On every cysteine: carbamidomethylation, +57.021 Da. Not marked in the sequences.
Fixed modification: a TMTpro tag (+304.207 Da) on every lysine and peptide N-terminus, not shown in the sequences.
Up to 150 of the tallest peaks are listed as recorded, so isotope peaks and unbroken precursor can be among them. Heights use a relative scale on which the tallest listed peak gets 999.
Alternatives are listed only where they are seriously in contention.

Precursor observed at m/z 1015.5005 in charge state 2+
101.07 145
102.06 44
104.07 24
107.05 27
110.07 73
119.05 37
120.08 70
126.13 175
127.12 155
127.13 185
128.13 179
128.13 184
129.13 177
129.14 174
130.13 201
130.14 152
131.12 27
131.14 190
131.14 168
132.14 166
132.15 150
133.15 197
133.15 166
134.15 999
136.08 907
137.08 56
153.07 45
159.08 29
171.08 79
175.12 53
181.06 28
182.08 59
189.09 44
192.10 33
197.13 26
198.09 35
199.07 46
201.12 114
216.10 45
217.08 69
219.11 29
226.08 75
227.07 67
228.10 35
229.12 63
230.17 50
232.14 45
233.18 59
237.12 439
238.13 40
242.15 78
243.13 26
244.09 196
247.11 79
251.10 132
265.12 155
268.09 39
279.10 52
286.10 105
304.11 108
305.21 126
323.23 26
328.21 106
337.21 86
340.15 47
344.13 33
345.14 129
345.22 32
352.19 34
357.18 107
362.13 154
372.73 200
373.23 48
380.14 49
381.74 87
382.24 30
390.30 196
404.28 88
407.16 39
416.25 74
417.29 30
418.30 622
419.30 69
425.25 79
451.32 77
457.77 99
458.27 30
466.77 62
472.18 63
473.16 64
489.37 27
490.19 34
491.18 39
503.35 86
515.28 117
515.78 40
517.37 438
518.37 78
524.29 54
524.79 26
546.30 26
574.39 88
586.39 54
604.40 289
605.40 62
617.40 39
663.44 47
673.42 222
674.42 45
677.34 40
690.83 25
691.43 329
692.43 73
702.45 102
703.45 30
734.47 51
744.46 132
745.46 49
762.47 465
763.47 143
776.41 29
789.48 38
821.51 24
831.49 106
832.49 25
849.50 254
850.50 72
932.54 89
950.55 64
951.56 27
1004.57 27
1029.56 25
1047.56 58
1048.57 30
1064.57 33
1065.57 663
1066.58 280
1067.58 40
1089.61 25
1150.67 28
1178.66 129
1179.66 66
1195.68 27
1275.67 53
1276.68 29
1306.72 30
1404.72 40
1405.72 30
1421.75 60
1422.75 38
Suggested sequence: IVSSASTDLQDYTYY (confidence 99%)
Modified residues: only the fixed ones; Formula: C85[13C]7H137N17[15N]2O32; Share of listed intensity explained: 79%; Protein match: AP-2 complex subunit alpha-1 (AP2A1, O95782); Location: 236-250; Precursor neutral mass: 2028.986 Da; Stretches of unproven order: Y12-T13
Assigned peaks: imm Q at 101.07 | tag reporter at 126.13 | tag reporter at 127.12 | tag reporter at 127.13 | tag reporter at 128.13 | tag reporter at 128.13 | tag reporter at 129.13 | tag reporter at 129.14 | tag reporter at 130.13 | tag reporter at 130.14 | tag reporter at 131.14 | tag reporter at 131.14 | tag reporter at 132.14 | tag reporter at 132.15 | tag reporter at 133.15 | tag reporter at 133.15 | tag reporter at 134.15 | imm Y at 136.08 | imm Y M+1 at 137.08 | internal SA at 159.08 | internal ST-H2O at 171.08 | y_1 at 182.08 | internal ST at 189.09 | internal TD-H2O at 199.07 | internal DL-CO at 201.12 | internal QD-CO at 216.10 | internal TD at 217.08 | internal DL at 229.12 | internal YT-CO at 237.12 | internal YT-CO M+1 at 238.13 | internal LQ at 242.15 | internal QD at 244.09 | internal YT-H2O at 247.11 | internal DY-CO at 251.10 | internal YT at 265.12 | internal DY at 279.10 | internal STD-H2O at 286.10 | internal STD at 304.11 | tag ion at 305.21 | y_2 at 345.14 | internal DLQ at 357.18 | internal DYT-H2O at 362.13 | internal DYT at 380.14 | a_1 at 390.30 | internal QDY at 407.16 | b_1 at 418.30 | b_1 M+1 at 419.30 | a_2 at 489.37 | b_2 at 517.37 | b_2 M+1 at 518.37 | b_3-H2O at 586.39 | b_3 at 604.40 | b_3 M+1 at 605.40 | a_4 at 663.44 | b_4-H2O at 673.42 | b_4-H2O M+1 at 674.42 | b_4 at 691.43 | b_4 M+1 at 692.43 | a_5 at 734.47 | b_5-H2O at 744.46 | b_5-H2O M+1 at 745.46 | b_5 at 762.47 | b_5 M+1 at 763.47 | a_6 at 821.51 | b_6-H2O at 831.49 | b_6-H2O M+1 at 832.49 | b_6 at 849.50 | b_6 M+1 at 850.50 | b_7-H2O at 932.54 | b_7 at 950.55 | b_7 M+1 at 951.56 | b_8-H2O at 1047.56 | b_8-H2O M+1 at 1048.57 | b_8 at 1065.57 | b_8 M+1 at 1066.58 | b_8 M+2 at 1067.58 | a_9 at 1150.67 | b_9 at 1178.66 | b_9 M+1 at 1179.66 | b_10 at 1306.72 | b_11-NH3 at 1404.72 | b_11-NH3 M+1 at 1405.72 | b_11 at 1421.75 | b_11 M+1 at 1422.75

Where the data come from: Taxonomy: Homo sapiens. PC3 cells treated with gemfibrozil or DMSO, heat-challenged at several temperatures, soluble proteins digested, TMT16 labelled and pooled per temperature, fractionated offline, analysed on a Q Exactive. The sample: strain: PC3; fraction: 7. The protease used was trypsin. The instrument in this experiment was Q Exactive; ions were fragmented by HCD.